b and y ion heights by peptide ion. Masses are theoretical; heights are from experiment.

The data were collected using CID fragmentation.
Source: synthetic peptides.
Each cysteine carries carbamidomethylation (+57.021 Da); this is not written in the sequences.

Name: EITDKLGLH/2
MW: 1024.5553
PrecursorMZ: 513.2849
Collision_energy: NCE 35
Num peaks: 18
156.077 28 y1
243.134 16 b2
269.161 4 y2
284.184 4 y5^2
326.182 30 y3
341.698 3 y6^2
344.182 2 b3
392.222 56 y7^2
439.266 24 y4
448.764 23 y8^2
459.209 6 b4
567.361 28 y5
587.304 4 b5
682.388 27 y6
700.388 5 b6
757.409 3 b7
783.436 100 y7
870.493 29 b8

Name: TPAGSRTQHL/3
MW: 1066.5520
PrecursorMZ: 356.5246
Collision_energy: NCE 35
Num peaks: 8
132.102 2 y1
199.108 10 b2
270.145 3 b3
336.177 10 b7^2
400.206 22 b8^2
435.233 100 y8^2
468.736 20 b9^2
483.759 58 y9^2

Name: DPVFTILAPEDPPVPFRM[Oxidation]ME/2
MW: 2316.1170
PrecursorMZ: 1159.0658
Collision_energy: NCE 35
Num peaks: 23
459.224 2 b4
560.271 3 b5
582.237 1 y4
673.356 8 b6
786.440 25 b7
826.359 47 y6
857.477 72 b8
1003.492 4 y17^2
1020.019 2 b18^2
1022.480 1 y8
1083.572 3 b10
1085.539 7 b19^2
1101.552 2 y19^2
1119.533 65 y9
1198.599 13 b11
1234.559 7 y10
1363.602 1 y11
1460.655 100 y12
1491.773 19 b14
1531.692 32 y13
1644.776 13 y14
1757.860 2 y15
1858.908 2 y16

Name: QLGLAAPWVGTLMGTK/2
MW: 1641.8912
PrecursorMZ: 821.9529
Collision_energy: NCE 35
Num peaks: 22
299.171 2 b3
412.255 4 b4
436.222 1 y4
483.293 5 b5
545.292 2 y10^2
549.307 2 y5
554.330 13 b6
580.810 1 y11^2
650.354 1 y6
701.382 2 y14^2
707.376 12 y7
757.924 2 y15^2
806.444 5 y8
936.530 5 b9
992.523 2 y9
993.552 1 b10
1089.576 100 y10
1160.613 33 y11
1231.650 21 y12
1338.724 1 b13
1344.734 2 y13
1401.756 9 y14

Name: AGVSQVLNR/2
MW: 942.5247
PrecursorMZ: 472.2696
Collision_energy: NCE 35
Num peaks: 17
175.119 8 y1
228.134 16 b3
289.162 51 y2
315.166 15 b4
358.706 13 y6^2
402.246 77 y3
408.240 30 y7^2
436.751 8 y8^2
443.225 19 b5
501.314 61 y4
542.293 29 b6
629.373 40 y5
655.377 31 b7
716.405 100 y6
769.420 6 b8
815.473 3 y7
872.495 1 y8

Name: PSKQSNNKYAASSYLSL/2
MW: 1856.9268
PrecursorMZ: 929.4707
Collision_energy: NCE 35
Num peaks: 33
313.187 1 b3
441.246 4 b4
442.733 2 b8^2
495.281 2 y4
528.278 3 b5
582.313 2 y5
638.818 4 b12^2
642.321 4 b6
665.836 3 y12^2
669.345 2 y6
682.334 7 b13^2
740.383 5 y7
756.363 9 b7
763.865 29 b14^2
773.381 1 y14^2
811.420 17 y8
820.407 100 b15^2
837.428 11 y15^2
863.923 68 b16^2
880.944 6 y16^2
884.458 12 b8
974.483 4 y9
1047.522 8 b9
1102.578 4 y10
1118.559 10 b10
1189.596 14 b11
1216.621 2 y11
1276.628 7 b12
1330.664 2 y12
1363.660 5 b13
1417.696 3 y13
1526.723 2 b14
1545.754 2 y14

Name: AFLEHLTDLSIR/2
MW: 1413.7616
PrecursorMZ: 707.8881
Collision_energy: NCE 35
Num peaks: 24
219.113 5 b2
288.203 3 y2
332.197 6 b3
375.235 12 y3
406.719 1 b7^2
461.239 4 b4
477.772 39 y8^2
488.319 100 y4
542.293 10 y9^2
564.290 3 b10^2
598.298 63 b5
603.346 18 y5
620.832 2 b11^2
672.370 15 y11^2
711.382 3 b6
812.430 9 b7
817.478 63 y7
927.457 39 b8
954.537 64 y8
1040.541 11 b9
1083.579 21 y9
1127.573 4 b10
1196.663 8 y10
1240.657 2 b11

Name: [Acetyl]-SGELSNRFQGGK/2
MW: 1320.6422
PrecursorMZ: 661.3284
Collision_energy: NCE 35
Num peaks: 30
187.071 6 b2
204.134 7 y2
261.156 43 y3
316.114 40 b3
346.696 1 y6^2
389.214 15 y4
393.691 3 b7^2
403.717 3 y7^2
429.198 14 b4
447.233 26 y8^2
467.225 3 b8^2
503.775 96 y9^2
516.230 6 b5
531.254 7 b9^2
536.283 33 y5
559.765 16 b10^2
568.296 19 y10^2
588.276 21 b11^2
596.807 95 y11^2
630.273 27 b6
692.384 25 y6
786.374 39 b7
806.427 44 y7
893.459 100 y8
933.442 45 b8
1006.543 32 y9
1061.501 80 b9
1118.522 31 b10
1175.544 36 b11
1192.607 2 y11

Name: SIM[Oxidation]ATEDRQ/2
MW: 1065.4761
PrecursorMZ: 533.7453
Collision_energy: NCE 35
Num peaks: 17
201.123 8 b2
303.178 5 y2
348.159 13 b3
360.170 1 y6^2
418.204 14 y3
419.196 8 b4
433.687 100 y7^2
460.711 4 b8^2
490.229 3 y8^2
520.244 9 b5
547.247 19 y4
648.295 27 y5
649.286 9 b6
719.332 38 y6
764.313 2 b7
866.367 27 y7
920.414 17 b8

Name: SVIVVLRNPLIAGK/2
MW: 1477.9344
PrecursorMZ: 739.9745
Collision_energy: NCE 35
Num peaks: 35
275.171 30 y3
300.192 12 b3
356.721 4 y7^2
384.261 3 b7^2
388.255 23 y4
399.260 13 b4
434.772 2 y8^2
441.282 5 b8^2
489.808 12 b9^2
491.314 6 y9^2
498.329 11 b5
501.340 7 y5
540.848 15 y10^2
546.350 12 b10^2
590.382 28 y11^2
598.392 35 y6
602.892 15 b11^2
611.413 14 b6
638.411 9 b12^2
646.924 58 y12^2
666.922 20 b13^2
696.458 26 y13^2
712.435 79 y7
767.514 31 b7
868.536 28 y8
881.557 66 b8
978.609 11 b9
981.620 35 y9
1080.689 34 y10
1091.693 51 b10
1179.757 18 y11
1204.778 100 b11
1275.815 52 b12
1292.841 6 y12
1332.836 24 b13

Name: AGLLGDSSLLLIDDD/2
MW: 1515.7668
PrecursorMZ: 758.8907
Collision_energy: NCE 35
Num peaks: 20
249.072 4 y2
355.234 4 b4
364.099 35 y3
477.183 30 y4
527.282 4 b6
590.267 37 y5
614.314 5 b7
701.346 13 b8
703.351 30 y6
814.430 14 b9
816.435 5 y7
903.467 4 y8
927.515 37 b10
990.499 4 y9
1040.599 47 b11
1105.526 1 y10
1153.683 100 b12
1162.547 5 y11
1268.710 4 b13
1275.631 2 y12

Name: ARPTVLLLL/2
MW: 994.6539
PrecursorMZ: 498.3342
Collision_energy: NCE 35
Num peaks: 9
245.186 7 y2
358.270 1 y3
376.245 13 b7^2
432.787 100 b8^2
471.354 2 y4
525.314 2 b5
638.398 4 b6
751.482 20 b7
864.567 4 b8

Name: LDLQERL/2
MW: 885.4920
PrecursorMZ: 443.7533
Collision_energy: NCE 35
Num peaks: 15
132.102 1 y1
229.118 49 b2
273.156 1 y4^2
288.203 12 y2
329.698 48 y5^2
342.202 12 b3
378.206 31 b6^2
387.211 5 y6^2
417.246 48 y3
470.261 9 b4
545.304 62 y4
599.304 6 b5
658.388 100 y5
755.405 10 b6
773.415 15 y6